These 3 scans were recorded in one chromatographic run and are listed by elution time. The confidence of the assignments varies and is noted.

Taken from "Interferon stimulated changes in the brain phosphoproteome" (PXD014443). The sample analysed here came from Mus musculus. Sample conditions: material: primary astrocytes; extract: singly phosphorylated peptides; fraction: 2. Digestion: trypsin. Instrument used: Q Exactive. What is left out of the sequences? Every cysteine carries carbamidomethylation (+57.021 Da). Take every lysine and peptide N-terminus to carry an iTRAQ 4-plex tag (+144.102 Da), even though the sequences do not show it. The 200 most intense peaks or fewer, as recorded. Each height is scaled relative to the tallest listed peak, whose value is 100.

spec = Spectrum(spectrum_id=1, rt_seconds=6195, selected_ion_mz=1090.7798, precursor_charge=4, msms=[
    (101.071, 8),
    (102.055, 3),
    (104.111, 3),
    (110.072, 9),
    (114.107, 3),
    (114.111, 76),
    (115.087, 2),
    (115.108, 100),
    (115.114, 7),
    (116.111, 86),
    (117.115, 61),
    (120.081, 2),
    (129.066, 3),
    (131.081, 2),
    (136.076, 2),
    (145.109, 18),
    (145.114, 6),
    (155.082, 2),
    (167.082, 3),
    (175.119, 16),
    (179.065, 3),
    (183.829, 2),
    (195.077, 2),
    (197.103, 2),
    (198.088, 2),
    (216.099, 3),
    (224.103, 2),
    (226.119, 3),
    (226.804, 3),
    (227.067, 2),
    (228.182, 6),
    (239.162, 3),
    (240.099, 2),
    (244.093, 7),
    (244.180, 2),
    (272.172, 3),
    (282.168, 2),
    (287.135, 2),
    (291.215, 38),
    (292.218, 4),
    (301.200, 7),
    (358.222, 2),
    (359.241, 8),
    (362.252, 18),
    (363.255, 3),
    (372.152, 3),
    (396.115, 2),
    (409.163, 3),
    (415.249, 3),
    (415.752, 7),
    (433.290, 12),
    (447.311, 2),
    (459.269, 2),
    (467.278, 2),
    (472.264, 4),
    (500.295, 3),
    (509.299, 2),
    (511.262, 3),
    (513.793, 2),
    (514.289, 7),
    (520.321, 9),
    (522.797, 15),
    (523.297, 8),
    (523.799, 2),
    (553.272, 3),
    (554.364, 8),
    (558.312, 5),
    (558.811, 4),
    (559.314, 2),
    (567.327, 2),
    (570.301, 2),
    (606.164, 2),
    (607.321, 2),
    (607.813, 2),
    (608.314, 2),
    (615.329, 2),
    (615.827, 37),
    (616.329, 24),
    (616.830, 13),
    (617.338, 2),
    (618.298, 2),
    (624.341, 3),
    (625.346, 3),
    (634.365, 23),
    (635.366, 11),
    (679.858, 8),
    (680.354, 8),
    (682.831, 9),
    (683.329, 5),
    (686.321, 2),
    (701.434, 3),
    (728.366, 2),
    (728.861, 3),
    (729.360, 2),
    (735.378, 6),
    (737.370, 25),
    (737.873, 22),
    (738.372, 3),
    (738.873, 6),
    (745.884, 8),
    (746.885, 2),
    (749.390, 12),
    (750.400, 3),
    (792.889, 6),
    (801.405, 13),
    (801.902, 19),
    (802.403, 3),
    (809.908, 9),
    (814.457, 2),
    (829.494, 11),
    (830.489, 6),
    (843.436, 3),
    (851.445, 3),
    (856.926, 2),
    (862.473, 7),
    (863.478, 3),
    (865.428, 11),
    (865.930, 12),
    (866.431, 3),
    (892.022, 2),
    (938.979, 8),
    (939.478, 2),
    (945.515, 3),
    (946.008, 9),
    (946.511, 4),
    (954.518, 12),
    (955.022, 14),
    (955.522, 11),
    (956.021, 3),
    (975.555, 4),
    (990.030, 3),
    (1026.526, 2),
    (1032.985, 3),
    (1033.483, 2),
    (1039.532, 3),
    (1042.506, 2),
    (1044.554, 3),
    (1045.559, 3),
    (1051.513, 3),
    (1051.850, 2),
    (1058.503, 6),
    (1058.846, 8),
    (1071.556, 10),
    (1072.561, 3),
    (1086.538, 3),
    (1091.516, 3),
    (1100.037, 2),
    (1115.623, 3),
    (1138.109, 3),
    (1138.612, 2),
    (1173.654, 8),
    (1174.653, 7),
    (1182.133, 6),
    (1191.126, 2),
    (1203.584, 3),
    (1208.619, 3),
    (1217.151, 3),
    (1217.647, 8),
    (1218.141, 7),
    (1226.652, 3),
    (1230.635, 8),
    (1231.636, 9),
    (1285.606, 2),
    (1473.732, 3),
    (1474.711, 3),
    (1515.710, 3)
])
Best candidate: HKFQSQADQDQQASGLQS[Phospho]PPSRDLS[Phospho]PTLLDNSAAK selected as M+2 60%; alternatively HKFQSQADQDQQASGLQS[Phospho]PPS[Phospho]RDLSPTLLDNSAAK selected as M+2 15%; alternatively HKFQSQADQDQQAS[Phospho]GLQSPPSRDLS[Phospho]PTLLDNSAAK selected as M+2 10%
Too few site-determining ions to place the modification firmly.
Organism: Mus musculus
Precursor neutral mass: 4359.090 Da (M+2 peak)
Fragment ions for the leading candidate:
- Imm-Q, 101.07
- Imm-H, 110.07
- tag reporter, 114.11
- tag reporter, 114.11
- tag reporter, 115.11
- tag reporter, 115.11
- tag reporter, 116.11
- tag reporter, 117.12
- Imm-F, 120.08
- whole tag, 145.11
- QS-H2O internal, 198.09
- QS internal, 216.10
- DQ internal, 244.09
- b1, 282.17
- SQA internal, 287.14
- y1, 291.22
- y1 13C, 292.22
- y2, 362.25
- y2 13C, 363.26
- QDQ internal, 372.15
- DLS[Phospho] internal, 396.12
- b4++, 415.25
- b4++ 13C, 415.75
- y3, 433.29
- b6-H2O++, 513.79
- y4, 520.32
- b6++, 522.80
- b6++ 13C, 523.30
- b6++ 13C2, 523.80
- PPSRD internal, 553.27
- b2, 554.36
- b7++, 558.31
- b7++ 13C, 558.81
- b7++ 13C2, 559.31
- b8++, 615.83
- b8++ 13C, 616.33
- b8++ 13C2, 616.83
- y5, 634.37
- KFQS internal, 635.37
- b9++, 679.86
- b9++ 13C, 680.35
- b3, 701.43
- b10-H2O++, 728.37
- b10-NH3++, 728.86
- b10-NH3++ 13C, 729.36
- b10++, 737.37
- b10++ 13C, 737.87
- b10++ 13C2, 738.37
- y6, 749.39
- y6 13C, 750.40
- b11-NH3++, 792.89
- b11++, 801.41
- b11++ 13C, 801.90
- b11++ 13C2, 802.40
- b4, 829.49
- y7, 862.47
- y7 13C, 863.48
- b12++, 865.43
- b12++ 13C, 865.93
- b12++ 13C2, 866.43
- y17-H3PO4++, 954.52
- y17-H3PO4++ 13C, 955.02
- y17-H3PO4++ 13C2, 955.52
- y17-H3PO4++ 13C3, 956.02
- y8, 975.56
- b7, 1115.62
- y10, 1173.65
- y10 13C, 1174.65
- b8, 1230.64
- b8 13C, 1231.64
- b10, 1473.73

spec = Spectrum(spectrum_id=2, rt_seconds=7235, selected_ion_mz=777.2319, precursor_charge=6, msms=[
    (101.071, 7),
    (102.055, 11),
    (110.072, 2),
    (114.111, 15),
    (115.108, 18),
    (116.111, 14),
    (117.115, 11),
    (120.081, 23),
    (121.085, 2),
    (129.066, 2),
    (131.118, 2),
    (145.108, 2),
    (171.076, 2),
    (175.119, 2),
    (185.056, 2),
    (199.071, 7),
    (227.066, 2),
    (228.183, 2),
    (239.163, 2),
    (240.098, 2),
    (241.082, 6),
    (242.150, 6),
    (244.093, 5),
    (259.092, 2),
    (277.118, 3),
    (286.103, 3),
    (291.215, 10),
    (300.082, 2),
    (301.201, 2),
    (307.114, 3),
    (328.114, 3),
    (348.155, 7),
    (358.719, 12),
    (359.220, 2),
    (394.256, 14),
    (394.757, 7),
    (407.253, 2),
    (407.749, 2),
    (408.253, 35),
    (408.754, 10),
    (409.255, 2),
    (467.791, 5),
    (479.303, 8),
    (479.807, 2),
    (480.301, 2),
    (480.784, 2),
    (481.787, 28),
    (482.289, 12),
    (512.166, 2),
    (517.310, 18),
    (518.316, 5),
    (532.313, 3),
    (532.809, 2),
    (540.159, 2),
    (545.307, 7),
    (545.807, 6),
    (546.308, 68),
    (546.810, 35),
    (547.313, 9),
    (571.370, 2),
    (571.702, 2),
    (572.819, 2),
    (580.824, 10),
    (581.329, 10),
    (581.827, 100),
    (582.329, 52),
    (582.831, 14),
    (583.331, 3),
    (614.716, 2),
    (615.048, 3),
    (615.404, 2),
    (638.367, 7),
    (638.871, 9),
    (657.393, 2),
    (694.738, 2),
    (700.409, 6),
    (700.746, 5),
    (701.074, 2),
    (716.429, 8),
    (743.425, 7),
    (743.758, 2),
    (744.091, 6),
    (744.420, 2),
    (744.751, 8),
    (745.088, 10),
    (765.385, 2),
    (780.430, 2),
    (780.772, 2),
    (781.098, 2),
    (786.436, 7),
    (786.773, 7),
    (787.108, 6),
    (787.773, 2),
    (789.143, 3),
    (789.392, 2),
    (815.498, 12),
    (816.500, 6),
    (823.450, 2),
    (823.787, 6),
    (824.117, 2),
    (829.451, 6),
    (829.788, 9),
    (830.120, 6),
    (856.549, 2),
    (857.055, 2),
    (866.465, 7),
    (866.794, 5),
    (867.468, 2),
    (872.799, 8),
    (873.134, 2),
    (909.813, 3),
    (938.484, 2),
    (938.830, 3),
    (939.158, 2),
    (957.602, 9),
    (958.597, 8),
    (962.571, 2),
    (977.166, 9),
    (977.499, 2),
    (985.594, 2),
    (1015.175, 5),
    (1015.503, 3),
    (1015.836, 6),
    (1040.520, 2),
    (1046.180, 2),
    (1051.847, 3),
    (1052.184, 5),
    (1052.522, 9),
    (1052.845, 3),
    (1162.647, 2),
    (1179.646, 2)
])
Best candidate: AKGGNVFEALIQDDS[Phospho]EEEEEEEENRVLKPAKPEK selected as M+1 80%
Precursor neutral mass: 4657.348 Da (M+1 peak)
Fragment ions:
- Imm-Q, 101.07
- Imm-E, 102.06
- tag reporter, 114.11
- tag reporter, 115.11
- tag reporter, 116.11
- tag reporter, 117.12
- Imm-F, 120.08
- Imm-F 13C, 121.09
- whole tag, 145.11
- EE-H2O internal, 241.08
- IQ internal, 242.15
- QD internal, 244.09
- EE internal, 259.09
- FE internal, 277.12
- y1, 291.22
- FEA internal, 348.16
- b5++, 358.72
- b5++ 13C, 359.22
- b6++, 408.25
- b6++ 13C, 408.75
- b6++ 13C2, 409.26
- y6++, 479.30
- y6++ 13C, 479.81
- b7++, 481.79
- b7++ 13C, 482.29
- y3, 517.31
- y3 13C, 518.32
- b8++, 546.31
- b8++ 13C, 546.81
- b8++ 13C2, 547.31
- y11+++, 571.37
- y11+++ 13C, 571.70
- b9-H2O++, 572.82
- b9++, 581.83
- b9++ 13C, 582.33
- b9++ 13C2, 582.83
- b9++ 13C3, 583.33
- y7++, 615.40
- b10++, 638.37
- b10++ 13C, 638.87
- y13+++, 657.39
- y14+++, 700.41
- y14+++ 13C, 700.75
- y14+++ 13C2, 701.07
- b5, 716.43
- y15+++, 743.43
- y15+++ 13C, 743.76
- y15+++ 13C2, 744.09
- y15+++ 13C3, 744.42
- y16+++, 786.44
- y16+++ 13C, 786.77
- y16+++ 13C2, 787.11
- b6, 815.50
- b6 13C, 816.50
- y17+++, 829.45
- y17+++ 13C, 829.79
- y17+++ 13C2, 830.12
- y11++, 856.55
- y11++ 13C, 857.06
- y6, 957.60
- y6 13C, 958.60
- b7, 962.57
- y13++, 985.59
- b9, 1162.65

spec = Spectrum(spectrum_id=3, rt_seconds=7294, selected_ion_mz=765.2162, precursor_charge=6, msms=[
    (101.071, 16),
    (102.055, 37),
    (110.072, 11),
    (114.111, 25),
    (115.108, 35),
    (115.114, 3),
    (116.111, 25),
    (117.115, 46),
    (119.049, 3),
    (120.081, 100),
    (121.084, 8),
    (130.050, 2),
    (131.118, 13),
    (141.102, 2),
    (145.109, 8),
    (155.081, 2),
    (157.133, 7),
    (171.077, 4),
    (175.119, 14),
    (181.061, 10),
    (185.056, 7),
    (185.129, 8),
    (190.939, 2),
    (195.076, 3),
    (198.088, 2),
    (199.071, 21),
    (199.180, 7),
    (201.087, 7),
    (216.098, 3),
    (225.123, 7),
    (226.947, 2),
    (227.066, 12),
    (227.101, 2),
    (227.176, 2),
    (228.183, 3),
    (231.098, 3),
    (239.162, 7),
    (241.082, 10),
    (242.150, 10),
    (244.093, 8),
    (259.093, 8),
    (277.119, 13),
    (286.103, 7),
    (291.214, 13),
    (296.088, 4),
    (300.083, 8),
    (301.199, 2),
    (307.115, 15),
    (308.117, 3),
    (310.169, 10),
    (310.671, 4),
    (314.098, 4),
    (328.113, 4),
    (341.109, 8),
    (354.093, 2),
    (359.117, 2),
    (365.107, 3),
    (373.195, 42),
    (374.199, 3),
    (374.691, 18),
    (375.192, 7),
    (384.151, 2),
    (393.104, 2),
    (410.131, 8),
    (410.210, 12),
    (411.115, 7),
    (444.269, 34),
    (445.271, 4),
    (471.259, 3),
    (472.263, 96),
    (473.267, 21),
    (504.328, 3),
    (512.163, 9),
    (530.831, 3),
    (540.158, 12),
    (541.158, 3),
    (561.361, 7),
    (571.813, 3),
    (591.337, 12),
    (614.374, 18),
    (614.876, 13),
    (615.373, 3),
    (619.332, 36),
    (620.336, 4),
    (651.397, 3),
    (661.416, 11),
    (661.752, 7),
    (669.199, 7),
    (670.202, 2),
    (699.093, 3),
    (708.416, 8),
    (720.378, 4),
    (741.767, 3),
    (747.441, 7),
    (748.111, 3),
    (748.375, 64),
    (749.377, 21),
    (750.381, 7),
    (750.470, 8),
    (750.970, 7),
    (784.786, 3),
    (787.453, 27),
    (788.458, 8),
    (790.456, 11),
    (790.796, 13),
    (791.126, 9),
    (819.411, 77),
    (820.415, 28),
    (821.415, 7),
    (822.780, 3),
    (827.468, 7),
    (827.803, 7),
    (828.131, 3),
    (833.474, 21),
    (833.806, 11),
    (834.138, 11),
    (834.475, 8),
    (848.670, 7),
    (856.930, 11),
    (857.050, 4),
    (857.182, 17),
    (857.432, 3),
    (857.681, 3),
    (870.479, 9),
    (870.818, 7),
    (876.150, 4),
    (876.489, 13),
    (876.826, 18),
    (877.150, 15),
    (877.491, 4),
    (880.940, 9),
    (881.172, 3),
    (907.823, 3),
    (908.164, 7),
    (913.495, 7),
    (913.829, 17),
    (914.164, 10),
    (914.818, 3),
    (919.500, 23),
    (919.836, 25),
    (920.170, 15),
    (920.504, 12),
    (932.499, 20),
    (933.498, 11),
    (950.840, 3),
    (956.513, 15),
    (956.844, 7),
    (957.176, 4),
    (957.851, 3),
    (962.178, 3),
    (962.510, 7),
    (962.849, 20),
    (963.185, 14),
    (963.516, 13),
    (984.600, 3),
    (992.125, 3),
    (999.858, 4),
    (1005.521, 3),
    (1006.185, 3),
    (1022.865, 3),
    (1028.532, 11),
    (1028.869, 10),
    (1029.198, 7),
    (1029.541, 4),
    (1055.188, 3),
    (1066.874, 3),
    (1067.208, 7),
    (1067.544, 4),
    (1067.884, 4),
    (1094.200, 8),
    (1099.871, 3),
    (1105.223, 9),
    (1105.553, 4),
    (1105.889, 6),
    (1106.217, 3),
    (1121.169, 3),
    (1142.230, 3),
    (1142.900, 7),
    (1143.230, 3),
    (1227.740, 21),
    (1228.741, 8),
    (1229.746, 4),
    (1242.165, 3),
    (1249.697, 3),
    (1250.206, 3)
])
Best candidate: GGNVFEALIQDDS[Phospho]EEEEEEEENRVLKPAKPEKNR selected as M+2 80%; alternatively GGNVFEALIQDDS[Phospho]EEEEEEEEN[Deamidated]RVLKPAKPEKNR selected as M+1 15%; alternatively GGNVFEALIQ[Deamidated]DDS[Phospho]EEEEEEEENRVLKPAKPEKNR selected as M+1 5%
A deamidated peptide is hard to tell from a heavier isotope of the unmodified one.
Organism: Mus musculus
Precursor neutral mass: 4585.254 Da (M+2 peak)
Fragment ions for the leading candidate:
- Imm-Q, 101.07
- Imm-E, 102.06
- tag reporter, 114.11
- tag reporter, 115.11
- tag reporter, 115.11
- tag reporter, 116.11
- tag reporter, 117.12
- Imm-F, 120.08
- Imm-F 13C, 121.08
- whole tag, 145.11
- AL-CO internal, 157.13
- y1, 175.12
- AL internal, 185.13
- LI-CO internal, 199.18
- EA internal, 201.09
- QD-CO internal, 216.10
- PE internal, 227.10
- LI internal, 227.18
- EE-CO internal, 231.10
- EE-H2O internal, 241.08
- IQ internal, 242.15
- QD internal, 244.09
- EE internal, 259.09
- FE internal, 277.12
- QDD internal, 359.12
- b3, 373.20
- b3 13C, 374.20
- a4, 444.27
- a4 13C, 445.27
- b4, 472.26
- b4 13C, 473.27
- y3, 561.36
- a5, 591.34
- y8++, 614.37
- y8++ 13C, 614.88
- y8++ 13C2, 615.37
- b5, 619.33
- b5 13C, 620.34
- y13+++, 661.42
- y13+++ 13C, 661.75
- a6, 720.38
- y15+++, 747.44
- b6, 748.38
- b6 13C, 749.38
- b6 13C2, 750.38
- y9++, 750.47
- y9++ 13C, 750.97
- y5, 787.45
- y5 13C, 788.46
- y16+++, 790.46
- y16+++ 13C, 790.80
- y16+++ 13C2, 791.13
- b7, 819.41
- b7 13C, 820.42
- b7 13C2, 821.42
- y17+++, 833.47
- y17+++ 13C, 833.81
- y17+++ 13C2, 834.14
- y17+++ 13C3, 834.48
- y18+++, 876.49
- y18+++ 13C, 876.83
- y19+++, 919.50
- y19+++ 13C, 919.84
- y19+++ 13C2, 920.17
- y19+++ 13C3, 920.50
- b8, 932.50
- b8 13C, 933.50
- y20+++, 962.51
- y20+++ 13C, 962.85
- y20+++ 13C2, 963.19
- y20+++ 13C3, 963.52
- y21+++, 1005.52
- y8, 1227.74
- y8 13C, 1228.74
- y8 13C2, 1229.75
- y17++, 1249.70
- y17++ 13C, 1250.21